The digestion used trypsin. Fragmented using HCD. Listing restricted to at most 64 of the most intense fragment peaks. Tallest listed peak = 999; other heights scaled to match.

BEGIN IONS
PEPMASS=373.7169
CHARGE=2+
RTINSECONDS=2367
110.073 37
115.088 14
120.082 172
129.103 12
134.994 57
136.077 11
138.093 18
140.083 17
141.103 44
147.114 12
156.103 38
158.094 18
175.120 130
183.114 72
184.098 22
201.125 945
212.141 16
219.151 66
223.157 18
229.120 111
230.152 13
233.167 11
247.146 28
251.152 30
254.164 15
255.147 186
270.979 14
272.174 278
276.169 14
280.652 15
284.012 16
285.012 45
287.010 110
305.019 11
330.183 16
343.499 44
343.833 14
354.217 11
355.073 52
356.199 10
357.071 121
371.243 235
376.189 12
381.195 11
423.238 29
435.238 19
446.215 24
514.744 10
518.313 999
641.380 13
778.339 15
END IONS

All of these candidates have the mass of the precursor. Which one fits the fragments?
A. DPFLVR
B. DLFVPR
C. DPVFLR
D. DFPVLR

Pick B, DLFVPR.

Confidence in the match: 0.85
Labelled peaks: 120.082 is immonium F, 158.094 is y1-NH3, 175.120 is y1, 201.125 is a2, 219.151 is internal FV-CO, 229.120 is b2, 247.146 is internal FV, 254.164 is y2-H2O, 255.147 is y2-NH3, 272.174 is y2, 354.217 is y3-NH3, 371.243 is y3, 376.189 is b3, 518.313 is y4